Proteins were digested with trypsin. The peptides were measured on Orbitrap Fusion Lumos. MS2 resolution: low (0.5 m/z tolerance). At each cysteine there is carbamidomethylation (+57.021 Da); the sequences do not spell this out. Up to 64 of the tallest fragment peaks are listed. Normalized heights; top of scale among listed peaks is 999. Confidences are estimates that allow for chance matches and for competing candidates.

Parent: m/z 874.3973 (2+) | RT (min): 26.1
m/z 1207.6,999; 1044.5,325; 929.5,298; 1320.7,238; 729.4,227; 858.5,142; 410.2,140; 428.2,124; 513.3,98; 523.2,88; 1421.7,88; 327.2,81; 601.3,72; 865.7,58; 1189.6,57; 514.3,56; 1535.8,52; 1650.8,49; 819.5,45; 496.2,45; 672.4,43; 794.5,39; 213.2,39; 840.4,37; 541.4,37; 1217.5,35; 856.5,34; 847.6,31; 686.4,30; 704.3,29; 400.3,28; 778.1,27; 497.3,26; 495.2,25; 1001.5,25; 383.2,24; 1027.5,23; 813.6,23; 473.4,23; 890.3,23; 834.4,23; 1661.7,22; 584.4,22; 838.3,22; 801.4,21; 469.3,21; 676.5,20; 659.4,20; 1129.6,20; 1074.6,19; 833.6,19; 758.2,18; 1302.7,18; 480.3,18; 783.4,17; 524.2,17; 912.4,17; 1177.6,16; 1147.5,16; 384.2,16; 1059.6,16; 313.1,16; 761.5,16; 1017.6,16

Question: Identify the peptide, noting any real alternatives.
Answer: PDNTIYDAEGASPNGAR
Probability correct: 99%

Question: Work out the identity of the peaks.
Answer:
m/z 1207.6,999 y12; 1044.5,325 y11; 929.5,298 y10; 1320.7,238 y13; 729.4,227 y8; 858.5,142 y9; 410.2,140 b4-18; 428.2,124 b4; 513.3,98 a5; 523.2,88 n/a; 1421.7,88 y14; 327.2,81 b3; 601.3,72 y6; 865.7,58 p-18^2+; 1189.6,57 y12-18; 514.3,56 n/a; 1535.8,52 y15; 1650.8,49 y16; 819.5,45 b7; 496.2,45 n/a; 672.4,43 y7; 794.5,39 n/a; 213.2,39 b2; 840.4,37 y9-18; 541.4,37 b5; 1217.5,35 b12-17; 856.5,34 n/a; 847.6,31 n/a; 686.4,30 b6-18; 704.3,29 b6; 400.3,28 n/a; 778.1,27 n/a; 497.3,26 n/a; 495.2,25 n/a; 1001.5,25 b9-18; 383.2,24 n/a; 1027.5,23 y11-17; 813.6,23 n/a; 473.4,23 n/a; 890.3,23 b8; 834.4,23 n/a; 1661.7,22 n/a; 584.4,22 y6-17; 838.3,22 n/a; 801.4,21 b7-18; 469.3,21 n/a; 676.5,20 n/a; 659.4,20 n/a; 1129.6,20 b11-18; 1074.6,19 n/a; 833.6,19 n/a; 758.2,18 n/a; 1302.7,18 y13-18; 480.3,18 n/a; 783.4,17 n/a; 524.2,17 n/a; 912.4,17 y10-17; 1177.6,16 n/a; 1147.5,16 b11; 384.2,16 n/a; 1059.6,16 n/a; 313.1,16 n/a; 761.5,16 n/a; 1017.6,16 n/a

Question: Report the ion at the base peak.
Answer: m/z 1207.6 is y12: the last 12 residues (YDAEGASPNGAR), charge 1+.

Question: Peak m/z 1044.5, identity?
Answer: The signal at m/z 1044.5 is annotated y11: the last 11 residues (DAEGASPNGAR), charge 1+.

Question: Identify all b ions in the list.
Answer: b2, b3, b4, b5, b6, b7, b8 and b11.